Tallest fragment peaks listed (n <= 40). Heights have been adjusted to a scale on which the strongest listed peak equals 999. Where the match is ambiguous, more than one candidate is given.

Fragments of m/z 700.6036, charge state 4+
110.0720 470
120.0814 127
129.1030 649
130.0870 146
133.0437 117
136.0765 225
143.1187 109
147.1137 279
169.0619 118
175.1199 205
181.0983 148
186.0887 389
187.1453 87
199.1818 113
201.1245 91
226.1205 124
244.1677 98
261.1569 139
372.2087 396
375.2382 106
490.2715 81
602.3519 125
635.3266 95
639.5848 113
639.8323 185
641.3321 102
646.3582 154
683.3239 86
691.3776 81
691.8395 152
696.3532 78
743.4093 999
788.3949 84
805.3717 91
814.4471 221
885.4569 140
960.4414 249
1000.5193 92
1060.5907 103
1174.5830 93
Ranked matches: {"M(ox)PHVQYIHTEASESLC(cam)GLKLEVNK": "60%"}
Neutral mass: 2798.385 Da
Ions assigned:
110.0720 imm. H
129.1030 y1-H2O
130.0870 y1-NH3
133.0437 imm. C(cam)
136.0765 imm. Y
147.1137 y1
181.0983 b2-CH4SO
261.1569 y2
602.3519 y5
696.3532 p-NH3 4+
1060.5907 y9

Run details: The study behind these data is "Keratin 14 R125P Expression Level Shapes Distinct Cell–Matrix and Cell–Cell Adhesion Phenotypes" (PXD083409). Organism of origin: Homo sapiens. The sample: material: integrin adhesion complexes from keratinocytes; time: 72 h culture; extract: DTBP-crosslinked integrin adhesion complex isolation, in-gel trypsin digestion. The protease here was trypsin. The peptides were measured on Q Exactive HF.